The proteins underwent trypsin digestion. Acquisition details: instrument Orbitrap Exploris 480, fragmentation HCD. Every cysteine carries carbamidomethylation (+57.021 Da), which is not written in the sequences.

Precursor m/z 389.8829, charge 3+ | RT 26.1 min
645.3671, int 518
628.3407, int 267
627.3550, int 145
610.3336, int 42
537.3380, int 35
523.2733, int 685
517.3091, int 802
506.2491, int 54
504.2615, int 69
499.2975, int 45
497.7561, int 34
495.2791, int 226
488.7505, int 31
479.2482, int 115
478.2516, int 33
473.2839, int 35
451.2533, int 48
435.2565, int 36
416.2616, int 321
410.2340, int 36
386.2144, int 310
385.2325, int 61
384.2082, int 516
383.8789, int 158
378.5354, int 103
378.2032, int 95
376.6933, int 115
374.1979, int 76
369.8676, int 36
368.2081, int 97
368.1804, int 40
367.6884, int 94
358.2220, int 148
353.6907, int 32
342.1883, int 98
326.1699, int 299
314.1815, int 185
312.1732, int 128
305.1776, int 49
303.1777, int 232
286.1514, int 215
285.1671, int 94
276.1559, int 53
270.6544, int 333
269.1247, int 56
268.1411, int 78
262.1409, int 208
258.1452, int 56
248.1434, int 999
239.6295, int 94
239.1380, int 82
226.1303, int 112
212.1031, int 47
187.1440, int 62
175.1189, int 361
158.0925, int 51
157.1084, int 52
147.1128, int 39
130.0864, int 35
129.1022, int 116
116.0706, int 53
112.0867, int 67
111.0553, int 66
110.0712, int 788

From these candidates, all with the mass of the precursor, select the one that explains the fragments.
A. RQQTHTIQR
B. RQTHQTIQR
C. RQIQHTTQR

Answer: B (RQTHQTIQR).

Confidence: 0.99
Identified fragments: 110.07 is imm. H; 112.09 is imm. R-NH3; 157.11 is y1-H2O; 158.09 is y1-NH3; 175.12 is y1; 262.14 is b4 2+; 268.14 is b2-NH3; 285.17 is b2; 286.15 is y2-NH3; 303.18 is y2; 314.18 is y5-H2O 2+; 326.17 is b5 2+; 358.22 is a3; 367.69 is b6-H2O 2+; 368.18 is b6-NH3 2+; 368.21 is b3-H2O; 376.69 is b6 2+; 383.88 is prec-H2O 3+; 384.21 is prec-NH3 3+; 386.21 is b3; 416.26 is y3; 488.75 is b8-NH3 2+; 495.28 is a4; 497.76 is y8-NH3 2+; 499.30 is y4-H2O; 506.25 is b4-NH3; 517.31 is y4; 523.27 is b4; 627.36 is y5-H2O; 628.34 is y5-NH3; 645.37 is y5